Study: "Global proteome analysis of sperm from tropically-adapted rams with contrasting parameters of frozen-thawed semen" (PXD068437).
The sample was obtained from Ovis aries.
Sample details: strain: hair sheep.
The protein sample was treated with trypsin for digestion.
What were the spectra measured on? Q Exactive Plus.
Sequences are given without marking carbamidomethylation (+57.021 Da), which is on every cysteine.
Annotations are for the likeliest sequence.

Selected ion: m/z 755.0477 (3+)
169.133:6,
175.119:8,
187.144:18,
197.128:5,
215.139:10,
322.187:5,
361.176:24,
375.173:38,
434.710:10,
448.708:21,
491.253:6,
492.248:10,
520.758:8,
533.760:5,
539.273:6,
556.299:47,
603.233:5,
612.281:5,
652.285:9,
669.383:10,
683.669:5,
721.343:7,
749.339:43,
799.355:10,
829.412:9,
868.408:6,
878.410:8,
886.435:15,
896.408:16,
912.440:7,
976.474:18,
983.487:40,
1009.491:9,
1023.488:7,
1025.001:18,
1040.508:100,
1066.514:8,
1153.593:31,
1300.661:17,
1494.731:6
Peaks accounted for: 175.119 = y1 | 187.144 = a2 | 197.128 = b2-H2O | 215.139 = b2 | 322.187 = y2 | 492.248 = y8^2 | 520.758 = y9^2 | 539.273 = y4-NH3 | 556.299 = y4 | 612.281 = internal PPVTCG | 652.285 = internal PVTCGH | 669.383 = y5 | 683.669 = y18^3 | 829.412 = y6 | 878.410 = y15^2 | 886.435 = y7 | 976.474 = y17^2 | 983.487 = y8 | 1023.488 = y9-NH3 | 1025.001 = y18^2 | 1040.508 = y9 | 1066.514 = y19-H2O^2 | 1153.593 = y10 | 1300.661 = y11 | 1494.731 = y13
Possible sequences:
1. ITPPVTCGHFIGPGCLPHFR	near certain
PTMs: only the fixed ones
Monoisotopic mass: 2262.1190 Da
Precursor error: +1.0 ppm
Intensity explained: 67%
Stretches of unproven order: I1-T2, P4-V5, T6-C7, G8-H9, P17-H18